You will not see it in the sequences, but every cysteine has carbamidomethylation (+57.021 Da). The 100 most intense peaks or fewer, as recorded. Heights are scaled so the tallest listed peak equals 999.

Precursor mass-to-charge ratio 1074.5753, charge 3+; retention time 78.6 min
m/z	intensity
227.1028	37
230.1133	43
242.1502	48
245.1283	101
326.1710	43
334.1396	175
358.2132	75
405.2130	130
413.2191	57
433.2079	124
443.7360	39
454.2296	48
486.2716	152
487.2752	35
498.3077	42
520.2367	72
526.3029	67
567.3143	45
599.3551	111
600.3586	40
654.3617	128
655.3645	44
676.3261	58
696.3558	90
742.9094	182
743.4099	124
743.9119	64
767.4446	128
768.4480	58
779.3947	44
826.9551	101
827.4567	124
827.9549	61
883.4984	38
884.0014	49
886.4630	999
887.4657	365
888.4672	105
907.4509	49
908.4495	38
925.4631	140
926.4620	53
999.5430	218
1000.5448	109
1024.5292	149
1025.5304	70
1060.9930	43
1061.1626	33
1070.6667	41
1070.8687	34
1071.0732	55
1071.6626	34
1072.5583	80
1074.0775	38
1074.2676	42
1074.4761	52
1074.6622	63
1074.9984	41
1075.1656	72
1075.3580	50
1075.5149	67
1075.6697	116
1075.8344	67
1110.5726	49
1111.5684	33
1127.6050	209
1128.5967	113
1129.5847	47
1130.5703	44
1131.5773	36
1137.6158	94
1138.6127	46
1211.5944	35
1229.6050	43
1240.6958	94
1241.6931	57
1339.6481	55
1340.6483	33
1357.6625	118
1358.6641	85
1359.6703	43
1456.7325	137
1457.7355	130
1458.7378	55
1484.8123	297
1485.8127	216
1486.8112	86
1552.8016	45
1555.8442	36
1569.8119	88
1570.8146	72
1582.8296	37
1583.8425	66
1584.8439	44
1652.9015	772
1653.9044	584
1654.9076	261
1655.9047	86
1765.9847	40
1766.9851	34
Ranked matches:
- FADVPLDQLETQVIPAPFIQIPLGVTEDR, 99%
Precursor mass error: +0.6 ppm | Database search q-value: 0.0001 | Protein: Magnesium-chelatase subunit ChlD (chlD, P72772) | Precursor neutral mass: 3220.704 Da | Stretches of unproven order: F1-D3, P5-T11, P17-F18, P22-L23, G24-V25, T26-R29
Peaks accounted for:
| m/z | ion |
|---|---|
| 520.2367 | y4 |
| 676.3261 | y6 |
| 886.4630 | y8 |
| 443.7360 | y8^2+ |
| 999.5430 | y9 |
| 1127.6050 | y10 |
| 1240.6958 | y11 |
| 1484.8123 | y13 |
| 742.9094 | y13^2+ |
| 1555.8442 | y14 |
| 1652.9015 | y15 |
| 826.9551 | y15^2+ |
| 1765.9847 | y16 |
| 883.4984 | y16^2+ |
| 334.1396 | b3 |
| 433.2079 | b4 |
| 1229.6050 | b11 |
| 1357.6625 | b12 |
| 1456.7325 | b13 |
| 1569.8119 | b14 |
| 1110.5726 | y10-NH3 |
| 1211.5944 | b11-H2O |
| 1339.6481 | b12-H2O |
| 1552.8016 | b14-NH3 |
| 405.2130 | a4 |
| 230.1133 | internal TQ |
| 242.1502 | internal QL |
| 245.1283 | internal PF |
| 326.1710 | internal PLD |
| 358.2132 | internal PFI |
| 413.2191 | internal PAPF |
| 454.2296 | internal PLDQ |
| 486.2716 | internal PFIQ |
| 526.3029 | internal PAPFI |
| 567.3143 | internal PLDQL |
| 599.3551 | internal PFIQI |
| 654.3617 | internal PAPFIQ |
| 696.3558 | internal PLDQLE |
| 487.2752 | internal PFIQ iso1 |
| 600.3586 | internal PFIQI iso1 |
| 655.3645 | internal PAPFIQ iso1 |
| 743.4099 | y13^2+ iso1 |
| 743.9119 | y13^2+ iso2 |
| 827.4567 | y15^2+ iso1 |
| 827.9549 | y15^2+ iso2 |
| 884.0014 | y16^2+ iso1 |
| 887.4657 | y8 iso1 |
| 888.4672 | y8 iso2 |
| 1000.5448 | y9 iso1 |
| 1111.5684 | y10-NH3 iso1 |
| 1241.6931 | y11 iso1 |
| 1340.6483 | b12-H2O iso1 |
| 1358.6641 | b12 iso1 |
| 1359.6703 | b12 iso2 |
| 1457.7355 | b13 iso1 |
| 1458.7378 | b13 iso2 |
| 1485.8127 | y13 iso1 |
| 1486.8112 | y13 iso2 |
| 1570.8146 | b14 iso1 |
| 1653.9044 | y15 iso1 |
| 1654.9076 | y15 iso2 |
| 1655.9047 | y15 iso3 |
| 1766.9851 | y16 iso1 |

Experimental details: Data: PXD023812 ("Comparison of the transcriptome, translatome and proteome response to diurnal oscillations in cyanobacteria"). The specimen is from Synechocystis sp. PCC 6803 substr. GT-I. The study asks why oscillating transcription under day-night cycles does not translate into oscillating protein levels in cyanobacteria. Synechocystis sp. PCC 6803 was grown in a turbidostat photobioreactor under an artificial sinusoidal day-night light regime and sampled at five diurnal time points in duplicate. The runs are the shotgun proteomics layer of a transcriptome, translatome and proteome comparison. The proteins had been digested by trypsin. Acquisition details: instrument Q Exactive HF, fragmentation HCD.